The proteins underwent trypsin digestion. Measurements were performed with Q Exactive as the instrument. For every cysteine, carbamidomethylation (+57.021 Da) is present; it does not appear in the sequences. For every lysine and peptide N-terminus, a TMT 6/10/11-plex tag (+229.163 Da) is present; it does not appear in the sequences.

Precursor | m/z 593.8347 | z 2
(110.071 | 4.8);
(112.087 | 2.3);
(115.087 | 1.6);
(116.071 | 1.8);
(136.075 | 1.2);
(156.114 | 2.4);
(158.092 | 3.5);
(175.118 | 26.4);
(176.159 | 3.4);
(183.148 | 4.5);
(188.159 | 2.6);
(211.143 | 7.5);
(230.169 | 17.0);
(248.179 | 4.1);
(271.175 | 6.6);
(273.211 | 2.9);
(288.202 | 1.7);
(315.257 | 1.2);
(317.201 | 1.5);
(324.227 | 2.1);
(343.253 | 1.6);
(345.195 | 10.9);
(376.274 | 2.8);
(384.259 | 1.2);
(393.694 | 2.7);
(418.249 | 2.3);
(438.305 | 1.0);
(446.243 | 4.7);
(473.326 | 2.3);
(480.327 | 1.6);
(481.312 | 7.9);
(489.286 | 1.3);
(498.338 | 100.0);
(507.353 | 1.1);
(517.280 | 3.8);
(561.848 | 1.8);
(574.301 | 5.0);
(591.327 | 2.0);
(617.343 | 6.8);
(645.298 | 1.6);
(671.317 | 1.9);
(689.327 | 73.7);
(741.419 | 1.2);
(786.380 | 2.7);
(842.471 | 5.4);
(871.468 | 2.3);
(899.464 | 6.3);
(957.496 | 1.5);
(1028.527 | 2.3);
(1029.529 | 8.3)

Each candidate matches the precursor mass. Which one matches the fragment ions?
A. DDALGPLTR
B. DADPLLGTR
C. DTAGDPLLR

C, peptide DTAGDPLLR.

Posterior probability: 0.99
Identified fragments: 175.12 y1 | 288.20 y2 | 498.34 y4 | 741.42 y7 | 842.47 y8 | 345.20 b1 | 446.24 b2 | 517.28 b3 | 574.30 b4 | 689.33 b5 | 786.38 b6 | 899.46 b7 | 158.09 y1-NH3 | 271.18 y2-NH3 | 384.26 y3-NH3 | 480.33 y4-H2O | 481.31 y4-NH3 | 671.32 b5-H2O | 317.20 a1 | 418.25 a2 | 489.29 a3 | 871.47 a7 | 183.15 int PL-CO | 211.14 int PL | 324.23 int PLL | 112.09 Imm-R-NH3 | 230.17 whole tag